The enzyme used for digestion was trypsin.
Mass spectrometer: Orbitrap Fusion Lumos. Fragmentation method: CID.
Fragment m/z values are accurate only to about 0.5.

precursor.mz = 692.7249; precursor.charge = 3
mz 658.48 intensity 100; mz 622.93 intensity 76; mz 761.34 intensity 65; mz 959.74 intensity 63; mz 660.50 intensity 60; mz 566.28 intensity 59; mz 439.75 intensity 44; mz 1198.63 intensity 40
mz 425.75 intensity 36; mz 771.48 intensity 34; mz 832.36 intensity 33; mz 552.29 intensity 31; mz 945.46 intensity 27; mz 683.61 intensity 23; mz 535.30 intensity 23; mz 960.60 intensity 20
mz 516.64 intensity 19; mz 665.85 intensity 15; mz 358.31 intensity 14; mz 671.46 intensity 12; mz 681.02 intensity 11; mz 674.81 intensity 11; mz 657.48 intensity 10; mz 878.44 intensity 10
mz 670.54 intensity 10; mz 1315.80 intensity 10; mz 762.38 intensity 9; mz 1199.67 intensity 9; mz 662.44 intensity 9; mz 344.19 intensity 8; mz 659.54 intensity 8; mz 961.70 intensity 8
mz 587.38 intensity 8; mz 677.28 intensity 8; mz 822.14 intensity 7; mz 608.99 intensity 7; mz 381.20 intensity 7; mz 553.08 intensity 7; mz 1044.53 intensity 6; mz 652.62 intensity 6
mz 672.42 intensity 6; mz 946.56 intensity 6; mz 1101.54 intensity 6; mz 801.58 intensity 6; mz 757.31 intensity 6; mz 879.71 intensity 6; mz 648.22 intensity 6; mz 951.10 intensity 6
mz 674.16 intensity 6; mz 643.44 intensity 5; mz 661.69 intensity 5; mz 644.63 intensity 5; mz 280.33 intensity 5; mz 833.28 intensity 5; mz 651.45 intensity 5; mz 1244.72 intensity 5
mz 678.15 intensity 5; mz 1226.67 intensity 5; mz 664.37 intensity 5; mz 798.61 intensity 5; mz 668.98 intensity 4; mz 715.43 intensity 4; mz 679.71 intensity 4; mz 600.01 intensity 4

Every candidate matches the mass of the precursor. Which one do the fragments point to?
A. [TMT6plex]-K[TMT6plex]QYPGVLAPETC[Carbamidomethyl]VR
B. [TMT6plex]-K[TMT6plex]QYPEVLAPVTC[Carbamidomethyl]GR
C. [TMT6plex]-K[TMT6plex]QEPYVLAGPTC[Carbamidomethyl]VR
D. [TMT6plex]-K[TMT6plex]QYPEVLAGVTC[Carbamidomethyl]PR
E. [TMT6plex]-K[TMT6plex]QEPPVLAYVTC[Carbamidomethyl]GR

A.

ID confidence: firm
Assigned peaks: b8++ (658.48), b7++ (622.93), y6+ (761.34), b6++ (566.28), b3++ (439.75), y11+ (1198.63), b10++ (771.48), y7+ (832.36), y8+ (945.46), y4+ (535.30), b5++ (516.64), b2++ (358.31), b3+ (878.44), b8+ (1315.80), y6+ iso1 (762.38), y11+ iso1 (1199.67), b1+ (587.38), b11++ (822.14), y6++ (381.20), y9+ (1044.53), y8+ iso1 (946.56), y10+ (1101.54), y7+ iso1 (833.28), b7+ (1244.72), y5+ (664.37), b2+ (715.43), y11++ (600.01)